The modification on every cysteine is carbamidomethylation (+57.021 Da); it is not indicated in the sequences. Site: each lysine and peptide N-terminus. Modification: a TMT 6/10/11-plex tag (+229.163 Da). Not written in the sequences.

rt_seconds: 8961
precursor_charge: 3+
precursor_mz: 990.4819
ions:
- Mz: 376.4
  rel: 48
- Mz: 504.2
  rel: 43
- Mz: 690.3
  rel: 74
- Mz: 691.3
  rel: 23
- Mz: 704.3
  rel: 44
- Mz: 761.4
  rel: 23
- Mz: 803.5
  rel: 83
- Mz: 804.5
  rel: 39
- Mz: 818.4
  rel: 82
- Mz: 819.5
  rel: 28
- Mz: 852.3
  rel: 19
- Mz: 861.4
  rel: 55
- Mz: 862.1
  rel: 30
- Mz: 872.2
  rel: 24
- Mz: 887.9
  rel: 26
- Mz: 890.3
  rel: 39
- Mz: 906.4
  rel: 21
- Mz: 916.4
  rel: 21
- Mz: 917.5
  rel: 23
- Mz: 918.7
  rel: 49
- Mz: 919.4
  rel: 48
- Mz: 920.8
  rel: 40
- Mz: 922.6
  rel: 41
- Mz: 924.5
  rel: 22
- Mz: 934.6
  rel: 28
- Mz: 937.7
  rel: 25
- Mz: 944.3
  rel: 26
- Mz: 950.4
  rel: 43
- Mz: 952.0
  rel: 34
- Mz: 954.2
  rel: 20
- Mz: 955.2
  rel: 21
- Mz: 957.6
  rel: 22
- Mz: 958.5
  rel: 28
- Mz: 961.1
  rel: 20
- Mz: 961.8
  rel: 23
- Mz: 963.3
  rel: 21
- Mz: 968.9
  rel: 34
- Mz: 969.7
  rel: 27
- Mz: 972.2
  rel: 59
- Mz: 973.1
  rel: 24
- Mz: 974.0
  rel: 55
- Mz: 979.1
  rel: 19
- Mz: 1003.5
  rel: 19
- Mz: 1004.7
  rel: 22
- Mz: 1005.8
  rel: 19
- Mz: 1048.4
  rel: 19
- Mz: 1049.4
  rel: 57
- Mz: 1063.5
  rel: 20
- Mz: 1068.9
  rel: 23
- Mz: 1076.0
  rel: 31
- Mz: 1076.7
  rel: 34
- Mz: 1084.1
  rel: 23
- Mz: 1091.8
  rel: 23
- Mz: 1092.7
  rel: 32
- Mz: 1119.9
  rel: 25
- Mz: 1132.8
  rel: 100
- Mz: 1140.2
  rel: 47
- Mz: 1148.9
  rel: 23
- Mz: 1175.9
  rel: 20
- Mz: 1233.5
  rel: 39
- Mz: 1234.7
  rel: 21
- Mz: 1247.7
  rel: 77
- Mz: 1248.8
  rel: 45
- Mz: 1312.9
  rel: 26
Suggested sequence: DYPVVSIEDPFDQ(deam)DDWGAWQK
Estimated probability: 0.60
Other contenders: DYPVVSIEDPFDQDDWGAWQK picked at isotope +1 (0.25)
The extra dalton could be deamidation or an isotope peak.
Measured neutral mass: 2968.424 Da
Peak labels (first sequence): 376.4 (y1), 504.2 (y2), 690.3 (y3), 691.3 (y3 13C), 704.3 (b4), 761.4 (y4), 803.5 (b5), 804.5 (b5 13C), 818.4 (y5), 819.5 (y5 13C), 862.1 (y12(2+)), 890.3 (b6), 919.4 (y13(2+)), 1003.5 (b7), 1004.7 (y6), 1076.7 (b16(2+)), 1084.1 (y16(2+)), 1233.5 (b19(2+)), 1247.7 (b9), 1248.8 (b9 13C), 1312.9 (y20(2+))

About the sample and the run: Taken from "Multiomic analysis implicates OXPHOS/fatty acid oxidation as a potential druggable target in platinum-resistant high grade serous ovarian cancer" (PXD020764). This sample is of Homo sapiens origin. Sample conditions: material: cells; health: high grade serous ovarian cancer; extract: acetyl-lysine peptide enrichment (acetylome); multiplexed conditions: cell line pairs (platinum-sensitive and resistant), carboplatin 8 h, 24 h or vehicle, plus bridge channel. Digested with trypsin. The measurements used Orbitrap Fusion as the mass spectrometer and CID for fragmentation. The fragment scans are low resolution (about ±0.5 m/z).